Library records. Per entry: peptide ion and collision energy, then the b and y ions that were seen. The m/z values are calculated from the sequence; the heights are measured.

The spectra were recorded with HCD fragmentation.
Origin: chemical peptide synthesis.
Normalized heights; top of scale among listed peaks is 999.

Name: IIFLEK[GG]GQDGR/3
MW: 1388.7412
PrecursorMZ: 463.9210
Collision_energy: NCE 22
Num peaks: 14
175.119 10 y(1)+
227.175 180 b(2)+
232.140 20 y(2)+
347.167 50 y(3)+
374.244 30 b(3)+
387.696 20 y(6)++
452.218 60 y(7)++
475.226 10 y(4)+
508.760 110 y(8)++
532.247 70 y(5)+
582.294 999 y(9)++
638.836 140 y(10)++
774.385 30 y(6)+
903.428 40 y(7)+

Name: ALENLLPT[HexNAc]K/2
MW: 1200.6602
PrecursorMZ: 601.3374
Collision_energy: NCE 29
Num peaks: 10
147.113 110 y(1)+
185.128 420 b(2)+
314.171 50 b(3)+
428.214 160 b(4)+
541.298 999 b(5)+
548.293 160 y(3)+
654.382 749 b(6)+
661.377 40 y(4)+
888.504 50 y(6)+
1017.546 50 y(7)+

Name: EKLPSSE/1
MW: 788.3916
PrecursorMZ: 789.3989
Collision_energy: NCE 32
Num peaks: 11
148.060 20 y(1)+
235.092 100 y(2)+
258.145 70 b(2)+
322.124 60 y(3)+
371.229 260 b(3)+
419.177 999 y(4)+
468.282 20 b(4)+
532.261 180 y(5)+
555.314 20 b(5)+
642.346 20 b(6)+
660.356 20 y(6)+

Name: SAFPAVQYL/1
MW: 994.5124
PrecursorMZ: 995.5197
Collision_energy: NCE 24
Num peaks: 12
132.102 10 y(1)+
295.165 20 y(2)+
306.145 20 b(3)+
403.198 20 b(4)+
423.224 130 y(3)+
474.235 120 b(5)+
522.292 50 y(4)+
573.303 539 b(6)+
690.382 999 y(6)+
701.362 390 b(7)+
837.451 260 y(7)+
864.425 420 b(8)+

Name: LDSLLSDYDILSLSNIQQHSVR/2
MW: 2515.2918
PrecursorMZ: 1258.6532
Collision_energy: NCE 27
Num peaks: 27
175.119 250 y(1)+
316.150 250 b(3)+
361.219 333 y(3)+
429.234 333 b(4)+
498.278 333 y(4)+
542.318 250 b(5)+
626.337 250 y(5)+
744.377 250 b(7)+
754.395 416 y(6)+
867.480 166 y(7)+
886.968 166 y(15)++
907.441 166 b(8)+
981.522 250 y(8)+
987.998 250 y(17)++
1022.468 333 b(9)+
1044.540 166 y(18)++
1068.554 833 y(9)+
1135.552 250 b(10)+
1144.598 500 y(20)++
1181.639 333 y(10)+
1248.636 166 b(11)+
1268.671 999 y(11)+
1381.755 749 y(12)+
1494.839 333 y(13)+
1609.866 250 y(14)+
1772.929 166 y(15)+
1974.988 166 y(17)+

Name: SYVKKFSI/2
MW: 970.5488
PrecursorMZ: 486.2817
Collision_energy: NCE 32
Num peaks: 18
132.102 320 y(1)+
219.134 340 y(2)+
251.103 999 b(2)+
311.700 40 y(5)++
350.171 110 b(3)+
361.234 300 y(6)++
366.202 50 y(3)+
377.218 50 b(6)++
420.734 50 b(7)++
442.766 310 y(7)++
478.266 50 b(4)+
494.297 470 y(4)+
606.361 110 b(5)+
622.392 879 y(5)+
721.461 959 y(6)+
753.429 230 b(6)+
840.461 70 b(7)+
884.524 50 y(7)+

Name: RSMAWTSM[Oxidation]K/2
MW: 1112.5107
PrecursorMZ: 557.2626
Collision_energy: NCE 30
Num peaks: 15
147.113 623 y(1)+
294.148 440 y(2)+
316.652 118 b(5)++
367.176 43 b(6)++
375.181 97 b(3)+
381.180 333 y(3)+
446.218 376 b(4)+
482.228 215 y(4)+
632.297 795 b(5)+
668.307 97 y(5)+
733.345 774 b(6)+
739.344 32 y(6)+
820.377 999 b(7)+
957.417 32 y(8)+
967.412 398 b(8)+

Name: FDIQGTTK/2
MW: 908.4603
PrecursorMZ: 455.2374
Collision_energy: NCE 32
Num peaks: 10
147.113 170 y(1)+
248.160 260 y(2)+
263.103 599 b(2)+
324.190 30 y(6)++
349.208 140 y(3)+
376.187 40 b(3)+
406.230 679 y(4)+
534.288 529 y(5)+
647.372 999 y(6)+
762.399 969 y(7)+

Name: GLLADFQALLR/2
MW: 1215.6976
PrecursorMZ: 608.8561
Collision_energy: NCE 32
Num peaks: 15
171.113 260 b(2)+
175.119 130 y(1)+
284.197 350 b(3)+
288.203 90 y(2)+
355.234 50 b(4)+
374.229 20 y(6)++
401.287 80 y(3)+
470.261 20 b(5)+
472.324 200 y(4)+
523.803 30 y(9)++
600.383 210 y(5)+
747.451 430 y(6)+
862.478 799 y(7)+
933.515 999 y(8)+
1046.599 280 y(9)+

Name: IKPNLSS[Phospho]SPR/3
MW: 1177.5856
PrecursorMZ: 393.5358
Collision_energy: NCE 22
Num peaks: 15
175.119 90 y(1)+
242.186 150 b(2)+
263.605 90 y(4)++
272.172 999 y(2)+
283.687 60 b(5)++
307.121 190 y(5)++
327.203 80 b(6)++
453.282 240 b(4)+
469.211 390 y(8)++
526.202 639 y(4)+
533.258 949 y(9)++
566.366 90 b(5)+
613.234 909 y(5)+
726.318 60 y(6)+
840.361 50 y(7)+

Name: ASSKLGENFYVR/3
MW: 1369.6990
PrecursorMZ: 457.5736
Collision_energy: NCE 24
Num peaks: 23
159.076 220 b(2)+
175.119 100 y(1)+
219.129 30 y(3)++
274.187 280 y(2)+
292.663 80 y(4)++
349.685 20 y(5)++
437.251 769 y(3)+
467.735 20 b(9)++
487.287 30 b(5)+
499.259 20 y(8)++
544.309 10 b(6)+
563.306 150 y(9)++
584.319 340 y(4)+
598.801 130 b(11)++
606.822 999 y(10)++
650.338 819 y(11)++
673.352 110 b(7)+
698.362 140 y(5)+
787.394 230 b(8)+
827.405 30 y(6)+
884.426 290 y(7)+
934.463 30 b(9)+
997.510 260 y(8)+